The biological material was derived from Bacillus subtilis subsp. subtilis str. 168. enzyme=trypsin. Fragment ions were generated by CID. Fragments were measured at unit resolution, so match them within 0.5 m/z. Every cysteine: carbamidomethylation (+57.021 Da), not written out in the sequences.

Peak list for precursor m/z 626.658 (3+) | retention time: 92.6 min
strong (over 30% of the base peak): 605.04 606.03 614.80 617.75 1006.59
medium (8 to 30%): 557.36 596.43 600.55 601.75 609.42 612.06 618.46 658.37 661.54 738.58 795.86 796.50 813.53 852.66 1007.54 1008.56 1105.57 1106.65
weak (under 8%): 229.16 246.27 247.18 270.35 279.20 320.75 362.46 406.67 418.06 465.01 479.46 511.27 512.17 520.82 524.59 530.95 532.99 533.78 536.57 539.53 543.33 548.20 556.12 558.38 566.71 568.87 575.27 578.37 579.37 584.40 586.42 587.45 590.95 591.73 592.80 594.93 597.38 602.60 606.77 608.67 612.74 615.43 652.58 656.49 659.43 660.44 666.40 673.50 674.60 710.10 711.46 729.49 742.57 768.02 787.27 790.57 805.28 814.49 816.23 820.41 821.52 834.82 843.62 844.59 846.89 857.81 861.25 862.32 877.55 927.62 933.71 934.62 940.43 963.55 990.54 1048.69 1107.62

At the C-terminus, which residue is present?
It is lysine (K).

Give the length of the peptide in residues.
It has 17 residues.

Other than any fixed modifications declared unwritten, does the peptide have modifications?
Yes. Modification list: carbamylation on the N-terminus.

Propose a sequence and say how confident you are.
{"[+43.0058]-LLDGTYKVDTATPANQK": 0.85}

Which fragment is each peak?
543.33 b5, 557.36 y5, 558.38 y5 isotope, 658.37 y6, 661.54 b12^2, 729.49 y7, 738.58 y14-H2O^2, 795.86 y15-H2O^2, 852.66 y16-H2O^2

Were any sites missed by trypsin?
1, C-terminal to K7.

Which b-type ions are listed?
b5 and b12.

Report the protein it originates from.
Flagellin (hag, P02968), residues 137 to 153.